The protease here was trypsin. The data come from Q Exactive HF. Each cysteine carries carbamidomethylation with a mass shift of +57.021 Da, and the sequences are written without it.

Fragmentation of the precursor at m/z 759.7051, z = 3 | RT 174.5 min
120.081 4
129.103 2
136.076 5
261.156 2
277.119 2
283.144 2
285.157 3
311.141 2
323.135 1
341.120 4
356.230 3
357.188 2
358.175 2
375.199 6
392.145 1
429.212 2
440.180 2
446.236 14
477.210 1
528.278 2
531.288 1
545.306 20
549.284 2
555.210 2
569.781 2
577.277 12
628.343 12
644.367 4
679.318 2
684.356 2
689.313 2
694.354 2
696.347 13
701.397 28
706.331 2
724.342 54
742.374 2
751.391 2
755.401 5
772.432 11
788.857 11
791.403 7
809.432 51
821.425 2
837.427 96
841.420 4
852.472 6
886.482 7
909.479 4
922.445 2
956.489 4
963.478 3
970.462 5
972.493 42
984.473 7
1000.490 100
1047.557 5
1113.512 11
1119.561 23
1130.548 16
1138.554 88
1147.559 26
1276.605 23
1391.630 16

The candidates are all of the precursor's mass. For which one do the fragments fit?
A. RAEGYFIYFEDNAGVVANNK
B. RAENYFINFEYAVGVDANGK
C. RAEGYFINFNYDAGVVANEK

Selected: A, RAEGYFIYFEDNAGVVANNK. Series b and y, matched ions: 17 for A, 2 for B and 4 for C.

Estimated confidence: 0.99
What each peak is: 120.08: immonium F, 129.10: y1-H2O, 136.08: immonium Y, 261.16: y2, 277.12: internal FE, 283.14: internal YF-CO, 285.16: internal VAN, 311.14: internal YF, 357.19: b3, 358.18: y3-NH3, 375.20: y3, 392.15: internal FED, 429.21: y4-NH3, 440.18: internal YFE, 446.24: y4, 528.28: y5-NH3, 545.31: y5, 555.21: internal YFED, 577.28: b5, 696.35: a6, 701.40: y7, 706.33: b6-H2O, 724.34: b6, 755.40: y8-NH3, 772.43: y8, 788.86: b13++, 809.43: a7, 837.43: b7, 886.48: y9, 972.49: a8, 984.47: y10-NH3, 1000.49: b8, 1113.51: y11-NH3, 1119.56: a9, 1130.55: y11, 1147.56: b9, 1276.61: b10, 1391.63: b11